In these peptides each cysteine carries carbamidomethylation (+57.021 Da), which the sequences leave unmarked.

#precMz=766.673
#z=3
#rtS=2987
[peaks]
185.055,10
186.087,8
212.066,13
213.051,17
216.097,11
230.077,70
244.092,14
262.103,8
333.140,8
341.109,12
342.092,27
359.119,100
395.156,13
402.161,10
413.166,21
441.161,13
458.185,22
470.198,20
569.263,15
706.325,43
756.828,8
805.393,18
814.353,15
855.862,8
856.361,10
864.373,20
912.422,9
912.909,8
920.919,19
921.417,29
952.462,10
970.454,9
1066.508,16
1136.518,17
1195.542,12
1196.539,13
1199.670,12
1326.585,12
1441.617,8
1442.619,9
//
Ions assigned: 359.119 -> b3+, 230.077 -> b2+, 706.325 -> y6+, 921.417 -> y16++ iso1, 342.092 -> b3-NH3+, 458.185 -> b4+, 470.198 -> y4+, 864.373 -> y15++, 920.919 -> y16++, 805.393 -> y7+, 213.051 -> b2-NH3+, 1066.508 -> y9+, 569.263 -> y5+, 244.092 -> y2-H2O+, 212.066 -> b2-H2O+, 441.161 -> b4-NH3+, 1196.539 -> y10+ iso1, 341.109 -> b3-H2O+, 1195.542 -> y10+, 1326.585 -> y11+, 216.097 -> internal-TN, 402.161 -> internal-TNAD, 952.462 -> y8+, 856.361 -> y15-NH3++ iso1, 970.454 -> y17++, 1442.619 -> y12+ iso1, 262.103 -> y2+, 855.862 -> y15-NH3++, 756.828 -> y13++, 1441.617 -> y12+, 333.140 -> y3+, 186.087 -> internal-NA
Match: DNEVLTNADMENFVHVHAQD, 99%
Mods: none
Molecular formula: C96H144N28O36S
Intensity explained: 85%
Backbone bonds with an ion: 16 of 19
Protein's organism: Homo sapiens
Measured neutral mass: 2296.997 Da
Residues the ladder does not order: D1-N2, T6-N7, Q19-D20

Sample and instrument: Source species: Homo sapiens. The method of fragmentation was HCD.